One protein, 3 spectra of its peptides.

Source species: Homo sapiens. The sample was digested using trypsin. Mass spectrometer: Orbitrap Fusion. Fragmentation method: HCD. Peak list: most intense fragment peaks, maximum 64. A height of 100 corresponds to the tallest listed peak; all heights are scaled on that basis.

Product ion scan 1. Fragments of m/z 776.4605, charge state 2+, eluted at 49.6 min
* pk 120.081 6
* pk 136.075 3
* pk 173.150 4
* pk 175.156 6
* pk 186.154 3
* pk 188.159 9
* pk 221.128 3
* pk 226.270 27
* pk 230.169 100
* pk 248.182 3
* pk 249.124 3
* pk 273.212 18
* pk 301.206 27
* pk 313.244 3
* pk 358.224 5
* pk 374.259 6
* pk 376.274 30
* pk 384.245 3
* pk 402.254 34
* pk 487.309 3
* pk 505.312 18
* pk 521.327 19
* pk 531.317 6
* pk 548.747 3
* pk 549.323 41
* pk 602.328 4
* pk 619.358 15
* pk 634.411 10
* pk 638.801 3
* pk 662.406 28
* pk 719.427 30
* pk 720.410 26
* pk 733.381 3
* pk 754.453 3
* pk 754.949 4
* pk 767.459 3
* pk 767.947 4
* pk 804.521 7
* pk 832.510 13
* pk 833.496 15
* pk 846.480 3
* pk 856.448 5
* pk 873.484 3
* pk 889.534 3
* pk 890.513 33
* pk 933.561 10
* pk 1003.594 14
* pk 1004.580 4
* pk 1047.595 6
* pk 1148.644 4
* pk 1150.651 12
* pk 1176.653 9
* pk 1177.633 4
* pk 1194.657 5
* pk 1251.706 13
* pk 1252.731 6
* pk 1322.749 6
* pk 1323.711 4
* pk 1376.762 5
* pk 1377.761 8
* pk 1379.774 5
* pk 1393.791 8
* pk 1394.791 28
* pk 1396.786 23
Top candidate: [TMT6plex]-ATFLGLTNEK[TMT6plex] (confidence 99%)
Fragment annotation: 120.081 is immonium F; 221.128 is int. TF-CO; 230.169 is whole tag; 249.124 is int. TF; 273.212 is a1; 301.206 is b1; 374.259 is a2; 376.274 is y1; 384.245 is b2-H2O; 402.254 is b2; 487.309 is y2-H2O; 505.312 is y2; 521.327 is a3; 531.317 is b3-H2O; 549.323 is b3; 602.328 is y3-NH3; 619.358 is y3; 634.411 is a4; 662.406 is b4; 719.427 is b5; 720.410 is y4; 767.459 is prec-H2O++; 767.947 is prec-NH3++; 804.521 is a6; 832.510 is b6; 833.496 is y5; 873.484 is y6-NH3; 890.513 is y6; 933.561 is b7; 1003.594 is y7; 1047.595 is b8; 1148.644 is a9; 1150.651 is y8; 1176.653 is b9; 1251.706 is y9

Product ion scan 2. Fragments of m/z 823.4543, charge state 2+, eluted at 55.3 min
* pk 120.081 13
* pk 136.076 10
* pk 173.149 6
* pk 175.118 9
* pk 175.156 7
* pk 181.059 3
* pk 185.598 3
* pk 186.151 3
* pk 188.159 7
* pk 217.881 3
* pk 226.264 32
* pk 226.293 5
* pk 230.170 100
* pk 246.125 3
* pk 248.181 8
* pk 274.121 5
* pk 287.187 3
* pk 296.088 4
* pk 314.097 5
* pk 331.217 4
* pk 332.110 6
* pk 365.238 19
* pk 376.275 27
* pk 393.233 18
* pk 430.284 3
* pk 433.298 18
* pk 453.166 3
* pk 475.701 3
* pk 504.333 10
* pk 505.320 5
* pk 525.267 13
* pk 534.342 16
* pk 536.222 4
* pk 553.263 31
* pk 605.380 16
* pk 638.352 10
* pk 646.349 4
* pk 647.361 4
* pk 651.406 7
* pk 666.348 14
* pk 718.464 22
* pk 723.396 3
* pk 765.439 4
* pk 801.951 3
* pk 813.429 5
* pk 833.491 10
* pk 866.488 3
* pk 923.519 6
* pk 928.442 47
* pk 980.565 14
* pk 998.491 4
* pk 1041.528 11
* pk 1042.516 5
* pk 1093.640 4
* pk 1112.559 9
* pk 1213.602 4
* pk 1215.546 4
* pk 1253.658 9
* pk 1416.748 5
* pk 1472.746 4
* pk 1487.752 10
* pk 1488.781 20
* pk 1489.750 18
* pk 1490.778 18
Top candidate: [TMT6plex]-YC[Carbamidomethyl]IFDLATGK[TMT6plex] (confidence 99%)
Fragment annotation: 120.081 is immonium F; 136.076 is immonium Y; 230.170 is whole tag; 246.125 is int. C[Carbamidomethyl]I-CO; 274.121 is int. C[Carbamidomethyl]I; 365.238 is a1; 376.275 is y1; 393.233 is b1; 433.298 is y2; 525.267 is a2; 534.342 is y3; 553.263 is b2; 605.380 is y4; 638.352 is a3; 666.348 is b3; 718.464 is y5; 813.429 is b4; 833.491 is y6; 928.442 is b5; 980.565 is y7; 1041.528 is b6; 1093.640 is y8; 1112.559 is b7; 1213.602 is b8; 1253.658 is y9

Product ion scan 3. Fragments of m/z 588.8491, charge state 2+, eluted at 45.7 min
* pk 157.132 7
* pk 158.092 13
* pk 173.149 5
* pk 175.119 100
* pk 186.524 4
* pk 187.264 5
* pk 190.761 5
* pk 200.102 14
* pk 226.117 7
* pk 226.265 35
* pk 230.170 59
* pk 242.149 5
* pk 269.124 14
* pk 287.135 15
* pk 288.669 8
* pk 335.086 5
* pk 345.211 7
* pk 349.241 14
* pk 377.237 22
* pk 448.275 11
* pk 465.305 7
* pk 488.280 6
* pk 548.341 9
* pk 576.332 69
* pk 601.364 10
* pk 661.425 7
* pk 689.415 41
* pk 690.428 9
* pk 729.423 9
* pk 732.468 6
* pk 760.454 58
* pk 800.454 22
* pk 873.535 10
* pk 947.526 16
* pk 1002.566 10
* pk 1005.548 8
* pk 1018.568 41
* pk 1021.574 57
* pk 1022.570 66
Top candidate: [TMT6plex]-FAQLALER (confidence 99%)
Fragment annotation: 158.092 is y1-NH3; 175.119 is y1; 200.102 is int. AQ; 230.170 is whole tag; 242.149 is int. QL; 287.135 is y2-NH3; 349.241 is a1; 377.237 is b1; 448.275 is b2; 488.280 is y4; 548.341 is a3; 576.332 is b3; 601.364 is y5; 661.425 is a4; 689.415 is b4; 729.423 is y6; 760.454 is b5; 800.454 is y7; 873.535 is b6; 1002.566 is b7

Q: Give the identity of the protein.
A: E3 ubiquitin-protein ligase UBR5 (UBR5, O95071).